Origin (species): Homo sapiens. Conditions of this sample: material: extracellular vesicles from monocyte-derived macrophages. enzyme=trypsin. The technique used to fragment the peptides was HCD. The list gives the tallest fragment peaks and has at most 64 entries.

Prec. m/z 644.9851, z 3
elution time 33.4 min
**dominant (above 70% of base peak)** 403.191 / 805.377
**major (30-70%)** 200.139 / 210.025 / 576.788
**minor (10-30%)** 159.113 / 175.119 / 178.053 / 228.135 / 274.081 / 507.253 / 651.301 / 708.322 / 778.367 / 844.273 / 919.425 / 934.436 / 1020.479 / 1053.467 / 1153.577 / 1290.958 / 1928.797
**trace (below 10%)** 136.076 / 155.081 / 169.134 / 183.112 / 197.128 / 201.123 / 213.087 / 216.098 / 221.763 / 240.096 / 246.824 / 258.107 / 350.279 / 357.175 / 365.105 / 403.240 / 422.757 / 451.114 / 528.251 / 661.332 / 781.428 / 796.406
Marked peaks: 155.08 int. PG | 175.12 y1 | 183.11 int. TV-H2O | 200.14 a2 | 201.12 int. TV | 216.10 int. TN | 228.14 b2 | 240.10 int. EQ-H2O | 258.11 int. EQ | 357.18 b3 | 403.19 y9 2+ | 507.25 y5 | 651.30 y7 | 708.32 y8 | 805.38 y9 | 919.43 y10 | 1020.48 y11
Assignment: NLEQLGGTVTNPGGSGTSSR isolated at M+1 - probable
Elemental formula: C77H130N26O32; Calculated mass: 1930.9344 Da; Bonds covered: 9 of 19; Source protein: Syntaxin-binding protein 2 (STXBP2, Q15833); Taxon: Homo sapiens; Observed mass: 1931.933 Da (M+1 peak); Residues the ladder does not order: N1-L2, Q4-V9, G14-S15, G16-S19